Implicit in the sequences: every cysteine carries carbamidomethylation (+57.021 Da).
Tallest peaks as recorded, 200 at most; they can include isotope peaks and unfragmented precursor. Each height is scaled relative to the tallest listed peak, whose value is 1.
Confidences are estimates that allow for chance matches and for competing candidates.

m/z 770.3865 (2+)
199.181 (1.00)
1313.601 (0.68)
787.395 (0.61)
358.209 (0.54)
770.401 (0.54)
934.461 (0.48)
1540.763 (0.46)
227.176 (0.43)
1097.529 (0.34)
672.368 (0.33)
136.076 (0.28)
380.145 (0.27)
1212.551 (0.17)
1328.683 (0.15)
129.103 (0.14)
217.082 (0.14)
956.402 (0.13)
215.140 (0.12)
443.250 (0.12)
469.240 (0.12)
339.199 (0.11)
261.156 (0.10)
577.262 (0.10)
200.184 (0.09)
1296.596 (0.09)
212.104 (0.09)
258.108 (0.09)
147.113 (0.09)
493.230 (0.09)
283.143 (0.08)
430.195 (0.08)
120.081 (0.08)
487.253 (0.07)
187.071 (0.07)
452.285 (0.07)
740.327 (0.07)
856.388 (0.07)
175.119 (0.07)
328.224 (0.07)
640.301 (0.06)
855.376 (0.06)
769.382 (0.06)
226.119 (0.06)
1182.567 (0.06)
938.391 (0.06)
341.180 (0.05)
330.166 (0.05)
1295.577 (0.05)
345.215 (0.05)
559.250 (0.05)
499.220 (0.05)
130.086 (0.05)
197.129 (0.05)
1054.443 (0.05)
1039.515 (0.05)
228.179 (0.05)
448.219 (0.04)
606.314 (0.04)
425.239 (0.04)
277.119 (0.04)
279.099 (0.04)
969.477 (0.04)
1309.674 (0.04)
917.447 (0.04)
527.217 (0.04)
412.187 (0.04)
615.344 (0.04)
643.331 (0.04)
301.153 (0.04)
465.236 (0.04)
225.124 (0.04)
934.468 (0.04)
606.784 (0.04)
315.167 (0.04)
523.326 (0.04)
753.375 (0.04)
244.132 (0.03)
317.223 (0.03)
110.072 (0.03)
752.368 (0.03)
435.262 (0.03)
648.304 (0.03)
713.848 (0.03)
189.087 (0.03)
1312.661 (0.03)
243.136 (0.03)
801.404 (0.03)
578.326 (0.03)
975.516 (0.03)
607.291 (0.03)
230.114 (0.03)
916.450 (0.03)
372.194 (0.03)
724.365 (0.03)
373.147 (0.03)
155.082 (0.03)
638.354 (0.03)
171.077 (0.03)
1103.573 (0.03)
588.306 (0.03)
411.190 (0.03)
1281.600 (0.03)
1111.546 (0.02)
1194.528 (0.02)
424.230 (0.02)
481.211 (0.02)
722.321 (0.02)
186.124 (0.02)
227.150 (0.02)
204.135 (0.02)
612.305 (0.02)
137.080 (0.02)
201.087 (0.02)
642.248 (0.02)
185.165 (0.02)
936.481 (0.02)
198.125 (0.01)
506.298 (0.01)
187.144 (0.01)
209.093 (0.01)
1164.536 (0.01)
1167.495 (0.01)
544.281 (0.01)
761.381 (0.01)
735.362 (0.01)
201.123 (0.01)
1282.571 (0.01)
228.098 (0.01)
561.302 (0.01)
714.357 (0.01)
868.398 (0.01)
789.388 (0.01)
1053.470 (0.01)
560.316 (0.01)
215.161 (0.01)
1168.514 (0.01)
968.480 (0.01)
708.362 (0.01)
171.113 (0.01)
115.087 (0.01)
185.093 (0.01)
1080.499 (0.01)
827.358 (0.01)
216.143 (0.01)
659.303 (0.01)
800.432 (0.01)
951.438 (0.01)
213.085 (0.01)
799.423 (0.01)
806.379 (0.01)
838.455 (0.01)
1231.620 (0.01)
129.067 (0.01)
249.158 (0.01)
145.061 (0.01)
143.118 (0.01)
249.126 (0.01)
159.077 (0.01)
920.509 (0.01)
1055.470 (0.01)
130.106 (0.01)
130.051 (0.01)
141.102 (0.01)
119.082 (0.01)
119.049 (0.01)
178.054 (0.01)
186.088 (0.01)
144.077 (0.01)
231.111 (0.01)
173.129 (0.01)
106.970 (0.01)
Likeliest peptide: LITDYFN(deam)GKEPNK (99%)
Calculated monoisotopic mass: 1538.7617 Da
Mass error: -2.1 ppm
Intensity explained: 64%
Bonds covered: 12 of 12
Precursor neutral mass: 1538.758 Da
Fragment matches: y1 (147.113), y2 (261.156), y3 (358.209), y4 (487.253), y5 (615.344), y6 (672.368), y7 (787.395), y8 (934.461), y9 (1097.529), y10 (1212.551), y10(2+) (606.784), y11 (1313.601), y12(2+) (713.848), b2 (227.176), b3 (328.224), b4 (443.250), b5 (606.314), b6 (753.375), b10 (1182.567), y1-H2O (129.103), y1-NH3 (130.086), y2-NH3 (244.132), y3-NH3 (341.180), y4-H2O (469.240), y8-H2O (916.450), y8-NH3 (917.447), y9-NH3 (1080.499), y11-H2O (1295.577), y11-H2O(2+) (648.304), b4-H2O (425.239), b5-H2O (588.306), a2 (199.181), precursor-H2O(2+) (761.381), int(GK) (186.124), int(IT-CO) (187.144), int(TD-CO) (189.087), int(IT-H2O) (197.129), int(PN) (212.104), int(IT) (215.140), int(TD) (217.082), int(DY) (279.099), int(N(deam)GK) (301.153), int(GKE) (315.167), int(ITD) (330.166), int(TDY) (380.145), int(N(deam)GKE) (430.195), int(FN(deam)GK) (448.219), int(ITDY) (493.230), int(TDYF) (527.217), imm F (120.081), imm Y (136.076), y1-H2O iso1 (130.106), imm Y iso1 (137.080), a2 iso1 (200.184), int(IT) iso1 (216.143), b2 iso1 (228.179), y10(2+) iso1 (607.291), y12(2+) iso1 (714.357)

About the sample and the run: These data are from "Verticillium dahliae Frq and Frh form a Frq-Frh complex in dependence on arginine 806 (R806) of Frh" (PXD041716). Species sampled: Verticillium dahliae JR2. The sample: strain: JR2; material: mycelium; medium: simulated xylem medium; time: 2 days; extract: GFP pull-down eluate. Proteolysis was carried out with trypsin. Instrument for these spectra: Q Exactive HF. Fragment m/z values are singly charged equivalents where a charge could be assigned, and as recorded otherwise.